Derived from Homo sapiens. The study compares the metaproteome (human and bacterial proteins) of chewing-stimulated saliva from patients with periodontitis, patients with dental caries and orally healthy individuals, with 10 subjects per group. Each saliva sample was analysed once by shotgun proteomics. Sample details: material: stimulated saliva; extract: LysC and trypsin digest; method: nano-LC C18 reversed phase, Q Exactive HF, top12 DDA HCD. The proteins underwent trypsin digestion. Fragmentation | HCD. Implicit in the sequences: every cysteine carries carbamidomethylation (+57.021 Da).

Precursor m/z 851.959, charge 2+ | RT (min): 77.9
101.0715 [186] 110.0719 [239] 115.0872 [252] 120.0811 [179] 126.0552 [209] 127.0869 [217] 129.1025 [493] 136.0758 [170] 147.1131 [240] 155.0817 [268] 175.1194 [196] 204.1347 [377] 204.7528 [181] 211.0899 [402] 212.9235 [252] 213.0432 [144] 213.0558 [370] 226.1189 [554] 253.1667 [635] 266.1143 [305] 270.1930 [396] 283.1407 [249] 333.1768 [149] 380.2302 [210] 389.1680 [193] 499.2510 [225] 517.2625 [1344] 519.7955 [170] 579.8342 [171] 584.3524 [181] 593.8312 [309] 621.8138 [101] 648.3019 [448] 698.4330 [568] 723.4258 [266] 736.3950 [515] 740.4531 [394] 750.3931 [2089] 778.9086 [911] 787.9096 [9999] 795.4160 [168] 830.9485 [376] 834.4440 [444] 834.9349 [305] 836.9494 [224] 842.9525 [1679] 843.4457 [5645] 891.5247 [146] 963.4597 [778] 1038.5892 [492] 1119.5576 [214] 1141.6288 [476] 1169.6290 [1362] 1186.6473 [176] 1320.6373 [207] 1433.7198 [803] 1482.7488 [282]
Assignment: LRLSNRPAFMPSEGK (prob. 75%); LRISNRPAFMPSEGK (prob. 20%)
Observed mass: 1701.903 Da
Marked peaks (first sequence):
ion	m/z
y1	147.11
y2	204.13
y3	333.18
y5	517.26
y6	648.30
y9	963.46
y10	1119.56
y12	1320.64
y13	1433.72
y14^2+	795.42
b2	270.19
b5	584.35
b6	740.45
b10	1186.65
b10^2+	593.83
b13^2+	750.39
b14^2+	778.91
y1-18	129.10
y5-18	499.25
b2-17	253.17
b6-17	723.43
b8-17	891.52
b9-17	1038.59
b9-17^2+	519.80
b10-17	1169.63
b13-17	1482.75
parent-18^2+	842.95
parent-17^2+	843.45
imm F	120.08